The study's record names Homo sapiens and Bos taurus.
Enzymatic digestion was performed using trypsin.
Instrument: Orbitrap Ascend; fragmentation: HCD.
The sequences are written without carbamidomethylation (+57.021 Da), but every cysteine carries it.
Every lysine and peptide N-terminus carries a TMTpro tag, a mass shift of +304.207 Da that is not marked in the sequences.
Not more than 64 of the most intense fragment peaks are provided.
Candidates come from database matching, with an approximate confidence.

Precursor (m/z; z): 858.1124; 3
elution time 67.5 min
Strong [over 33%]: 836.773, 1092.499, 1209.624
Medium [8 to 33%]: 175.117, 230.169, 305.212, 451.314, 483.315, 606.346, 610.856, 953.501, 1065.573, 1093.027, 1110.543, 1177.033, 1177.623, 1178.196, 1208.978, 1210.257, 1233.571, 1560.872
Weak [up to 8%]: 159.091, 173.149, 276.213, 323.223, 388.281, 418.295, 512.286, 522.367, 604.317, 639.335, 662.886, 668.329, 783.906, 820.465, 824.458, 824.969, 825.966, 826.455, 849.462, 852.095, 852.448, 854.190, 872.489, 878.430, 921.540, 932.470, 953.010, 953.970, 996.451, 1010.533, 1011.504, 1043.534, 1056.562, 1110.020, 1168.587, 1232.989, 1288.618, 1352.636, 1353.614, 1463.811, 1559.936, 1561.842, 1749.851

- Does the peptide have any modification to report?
  Yes. To report: oxidation on M1.

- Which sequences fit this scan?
  M[Oxidation]TDQEAIQDLWQWRK [confident, 99%]

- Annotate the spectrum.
  159.091 W immonium | 305.212 cleaved tag | 451.314 y1 | 604.317 b3-CH4SO | 610.856 y6++ | 668.329 b3 | 824.458 y10++ | 852.095 p-H2O+++ | 852.448 p-NH3+++ | 921.540 y4 | 953.010 y12++ | 996.451 b6 | 1010.533 y13++ | 1092.499 b7-NH3 | 1288.618 b9-CH4SO | 1352.636 b9 | 1463.811 y8

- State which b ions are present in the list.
  b3, b6 and b9.

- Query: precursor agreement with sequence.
  Referenced to the computed m/z of 858.1206, the error is -9.6 ppm.